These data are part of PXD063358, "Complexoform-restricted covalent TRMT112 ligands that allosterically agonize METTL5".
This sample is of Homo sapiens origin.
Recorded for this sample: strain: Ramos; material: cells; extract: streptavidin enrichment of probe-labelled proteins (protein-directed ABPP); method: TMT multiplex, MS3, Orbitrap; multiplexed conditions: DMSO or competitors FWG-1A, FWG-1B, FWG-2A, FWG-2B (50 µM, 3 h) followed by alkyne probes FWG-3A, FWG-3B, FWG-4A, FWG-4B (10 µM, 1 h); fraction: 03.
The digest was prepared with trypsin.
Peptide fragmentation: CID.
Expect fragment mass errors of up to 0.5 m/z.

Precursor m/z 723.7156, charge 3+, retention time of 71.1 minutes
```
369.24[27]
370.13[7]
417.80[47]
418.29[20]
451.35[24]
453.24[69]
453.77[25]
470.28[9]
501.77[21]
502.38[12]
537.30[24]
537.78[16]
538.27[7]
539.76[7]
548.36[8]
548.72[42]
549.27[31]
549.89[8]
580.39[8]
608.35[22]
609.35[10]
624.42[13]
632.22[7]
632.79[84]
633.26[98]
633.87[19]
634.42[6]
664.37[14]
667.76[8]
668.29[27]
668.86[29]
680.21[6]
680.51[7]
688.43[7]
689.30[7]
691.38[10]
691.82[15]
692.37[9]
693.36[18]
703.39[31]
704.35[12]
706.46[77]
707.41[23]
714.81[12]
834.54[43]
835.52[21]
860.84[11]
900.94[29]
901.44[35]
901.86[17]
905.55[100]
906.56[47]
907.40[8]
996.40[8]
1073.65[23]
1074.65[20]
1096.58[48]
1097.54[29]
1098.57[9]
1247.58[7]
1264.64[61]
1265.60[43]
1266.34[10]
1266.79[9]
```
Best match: (tmtpro)-ESSIIAPAPAEDVDTPPR
Conf.: 0.90
PTMs: a TMTpro tag on the N-terminus
Formula: C88[13C]7H154N22[15N]2O33
Theoretical neutral mass: 2168.1286 Da
Precursor mass error: -1.7 ppm
Backbone bonds with an ion: 6 of 17
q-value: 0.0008
Protein match: Histone-lysine N-methyltransferase EZH2 (EZH2, Q15910)
Species: Homo sapiens
What each peak is:
369.24 y3
470.28 y4
1096.58 y10
548.72 y10²⁺
1264.64 y12
633.26 y12²⁺
668.29 y13²⁺
608.35 b3
834.54 b5
417.80 b5²⁺
905.55 b6
1073.65 b8
901.44 b15²⁺
539.76 y10-H2O²⁺
1247.58 y12-NH3
703.39 b4-H2O
580.39 a3
453.24 y4-NH3 or b6²⁺
370.13 y3 13C
609.35 b3 13C
704.35 b4-H2O 13C
835.52 b5 13C
906.56 b6 13C
1074.65 b8 13C
1097.54 y10 13C
1265.60 y12 13C